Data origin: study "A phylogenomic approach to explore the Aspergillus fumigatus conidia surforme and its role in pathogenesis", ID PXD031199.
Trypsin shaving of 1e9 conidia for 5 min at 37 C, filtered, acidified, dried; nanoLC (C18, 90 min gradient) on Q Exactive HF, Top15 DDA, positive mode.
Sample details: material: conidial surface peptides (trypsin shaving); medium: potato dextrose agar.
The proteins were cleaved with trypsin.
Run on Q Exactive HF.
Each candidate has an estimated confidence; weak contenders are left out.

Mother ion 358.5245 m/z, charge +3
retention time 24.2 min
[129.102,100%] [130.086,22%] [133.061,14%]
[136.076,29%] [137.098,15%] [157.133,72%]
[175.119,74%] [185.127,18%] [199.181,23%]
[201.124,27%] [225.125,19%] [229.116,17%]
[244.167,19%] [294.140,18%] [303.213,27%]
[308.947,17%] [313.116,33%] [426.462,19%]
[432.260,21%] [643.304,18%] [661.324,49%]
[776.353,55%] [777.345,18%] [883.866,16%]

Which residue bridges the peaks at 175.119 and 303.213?
Taking the difference yields 128.094, in agreement with lysine (K), residue mass 128.095.

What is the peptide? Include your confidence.
IAIDGGDEKR
Assignment confidence: high

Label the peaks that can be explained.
{"a2": 157.133, "y1": 175.119, "b2": 185.127, "int. ID-CO": 201.124, "int. ID": 229.116, "y5-NH3 2+": 294.140, "y2": 303.213, "y3": 432.260, "y6": 661.324, "y7": 776.353}

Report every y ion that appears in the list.
y1, y2, y3, y6 and y7.

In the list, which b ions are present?
b2.

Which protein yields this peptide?
alcohol dehydrogenase (ALT_2781, A0AAN5YWL2, Aspergillus lentulus), residues 202 to 211 (shared; other genes: 2).